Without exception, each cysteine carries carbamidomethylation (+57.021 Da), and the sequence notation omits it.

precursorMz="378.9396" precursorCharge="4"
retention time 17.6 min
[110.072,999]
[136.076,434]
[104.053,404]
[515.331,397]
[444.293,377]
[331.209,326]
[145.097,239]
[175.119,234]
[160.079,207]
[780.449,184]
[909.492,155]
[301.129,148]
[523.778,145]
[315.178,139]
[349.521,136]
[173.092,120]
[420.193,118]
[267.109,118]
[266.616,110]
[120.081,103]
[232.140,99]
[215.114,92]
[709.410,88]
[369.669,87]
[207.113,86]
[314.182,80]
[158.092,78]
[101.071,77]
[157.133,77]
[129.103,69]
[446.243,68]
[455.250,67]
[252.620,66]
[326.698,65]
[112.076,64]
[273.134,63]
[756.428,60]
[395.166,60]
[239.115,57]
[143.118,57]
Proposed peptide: MTAYHEAGHAIVGR
Est. probability: 99%
Other possibilities: -
PTMs: none; Chemical formula: C65H101N21O19S; Monoisotopic mass: 1511.7303 Da; Mass error: -0.7 ppm; Neutral mass: 1511.729 Da; Residues the ladder does not order: M1-Y4
Ion assignments:
mz,ion
110.072,imm H
136.076,imm Y
104.053,imm M
515.331,y5
444.293,y4
331.209,y3
145.097,int. TA-CO
175.119,y1
780.449,y8
909.492,y9
301.129,int. YH
523.778,y10++
349.521,y10+++
173.092,int. TA
267.109,int. HE
232.140,y2
215.114,y2-NH3
709.410,y7
314.182,y3-NH3
158.092,y1-NH3
446.243,y9-H2O++
455.250,y9++
326.698,y6++
273.134,int. YH-CO
395.166,int. HEAG
239.115,int. HE-CO

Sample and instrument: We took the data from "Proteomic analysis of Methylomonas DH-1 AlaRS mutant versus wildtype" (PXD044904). Sample from Methylomonas sp. Experimental condition: strain: DH-1; material: cells; medium: nitrate mineral salts medium with 20% methane. Digestion protease: trypsin. The spectra come from Q Exactive Plus, and fragmentation was by HCD.